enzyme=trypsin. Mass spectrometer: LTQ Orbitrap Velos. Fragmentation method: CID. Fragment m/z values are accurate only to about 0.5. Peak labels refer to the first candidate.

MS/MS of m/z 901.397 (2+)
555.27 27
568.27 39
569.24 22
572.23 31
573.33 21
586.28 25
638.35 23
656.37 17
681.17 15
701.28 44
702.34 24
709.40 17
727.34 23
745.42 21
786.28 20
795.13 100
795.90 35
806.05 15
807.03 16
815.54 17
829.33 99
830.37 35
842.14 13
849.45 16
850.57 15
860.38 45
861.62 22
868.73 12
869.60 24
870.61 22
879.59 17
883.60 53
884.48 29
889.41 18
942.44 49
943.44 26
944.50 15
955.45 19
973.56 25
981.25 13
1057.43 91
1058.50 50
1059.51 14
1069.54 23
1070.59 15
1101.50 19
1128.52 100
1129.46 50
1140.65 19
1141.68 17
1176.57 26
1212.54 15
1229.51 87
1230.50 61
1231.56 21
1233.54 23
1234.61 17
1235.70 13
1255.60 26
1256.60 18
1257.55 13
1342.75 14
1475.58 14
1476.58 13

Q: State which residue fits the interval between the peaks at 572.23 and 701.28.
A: Observed 129.05, residue mass 129.04, matched to glutamate (E).

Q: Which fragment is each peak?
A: 572.23 [y4]; 701.28 [y5]; 829.33 [y6]; 942.44 [y7]; 1057.43 [y8]; 1128.52 [y9]; 1229.51 [y10]; 1342.75 [y11]; 815.54 [y14^2]; 745.42 [b8]; 860.38 [b9]; 973.56 [b10]; 1101.50 [b11]; 555.27 [b6-18]; 727.34 [b8-18]; 955.45 [b10-18]; 1212.54 [b12-18 or y10-17]; 702.34 [y5+i]; 830.37 [y6+i]; 943.44 [y7+i]; 1058.50 [y8+i]; 1129.46 [y9+i]

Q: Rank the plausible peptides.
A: TAGDDLTADIQEYM(ox)SR
Probability correct: 0.99

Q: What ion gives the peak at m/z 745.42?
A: The peak at m/z 745.42 belongs to b8, i.e. the first 8 residues (TAGDDLTA), charge 1+.

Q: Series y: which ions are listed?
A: y4, y5, y6, y7, y8, y9, y10, y11 and y14.

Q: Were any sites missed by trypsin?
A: No, none.